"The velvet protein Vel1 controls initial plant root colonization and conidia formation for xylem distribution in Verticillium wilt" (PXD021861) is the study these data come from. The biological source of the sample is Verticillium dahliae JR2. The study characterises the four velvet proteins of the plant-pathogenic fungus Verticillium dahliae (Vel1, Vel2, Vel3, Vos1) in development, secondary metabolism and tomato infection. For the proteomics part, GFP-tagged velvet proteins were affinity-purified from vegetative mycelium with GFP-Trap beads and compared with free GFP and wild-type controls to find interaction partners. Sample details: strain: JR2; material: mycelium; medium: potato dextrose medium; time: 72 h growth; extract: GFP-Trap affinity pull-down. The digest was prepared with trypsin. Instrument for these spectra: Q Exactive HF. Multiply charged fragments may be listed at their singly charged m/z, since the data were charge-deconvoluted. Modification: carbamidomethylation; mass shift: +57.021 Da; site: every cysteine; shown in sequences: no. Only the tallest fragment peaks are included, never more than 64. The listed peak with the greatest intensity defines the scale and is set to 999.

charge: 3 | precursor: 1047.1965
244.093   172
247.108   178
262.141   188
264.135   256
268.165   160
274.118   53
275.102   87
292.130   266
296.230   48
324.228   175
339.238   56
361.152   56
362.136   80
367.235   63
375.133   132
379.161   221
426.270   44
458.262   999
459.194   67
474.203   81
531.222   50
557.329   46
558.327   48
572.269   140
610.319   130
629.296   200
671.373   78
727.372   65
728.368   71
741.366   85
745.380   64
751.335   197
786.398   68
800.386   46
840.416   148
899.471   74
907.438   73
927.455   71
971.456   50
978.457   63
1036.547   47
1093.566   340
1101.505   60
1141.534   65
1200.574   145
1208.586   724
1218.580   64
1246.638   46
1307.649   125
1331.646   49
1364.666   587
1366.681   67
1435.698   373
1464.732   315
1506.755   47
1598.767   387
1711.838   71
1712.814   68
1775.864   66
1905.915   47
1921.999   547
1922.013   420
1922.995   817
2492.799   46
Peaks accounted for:
262.141: y2 +DK
458.262: y4 +PV
557.329: y5 +V
671.373: y6 +N
786.398: y7 +D
899.471: y8 +I
1036.547: y9 +H
1093.566: y10 +G
1208.586: y11 +N[+0.9840]
1307.649: y12 +V
1364.666: y13 +G
1435.698: y14 +A
1598.767: y15 +Y
1711.838: y16 +I
1921.999: y18 +PI
292.130: b2 +QY
379.161: b3 +S
745.380: b7
1218.580: b11
274.118: b2-H2O
275.102: b2-NH3
361.152: b3-H2O
362.136: b3-NH3
459.194: b4-NH3
572.269: b5-NH3
629.296: b6-NH3
727.372: b7-H2O
728.368: b7-NH3
971.456: b9-NH3
1101.505: b10-H2O
1200.574: b11-H2O
264.135: a2
244.093: NE internal
268.165: PLG internal
324.228: PII internal
367.235: PLGV internal
375.133: NEM internal
474.203: VNEM internal
558.327: PIIYA internal
610.319: PLGVNE internal
1922.995: y18 M+1
Putative peptide: QYSPLGVNEMVPIIYAGVN[+0.9840]GHIDNVPVDK
Estimated probability: 99%
Calculated monoisotopic mass: 3138.5696 Da | Mass error: -0.6 ppm | Cleavages seen: 18 of 28 | From protein: ATP synthase subunit alpha (BJF96_g10129, A0A2J8E1K6) | Species: Verticillium dahliae | Order not shown by the fragments: Q1-Y2, P4-V7, N8-V11, P12-I13, P26-V27, D28-K29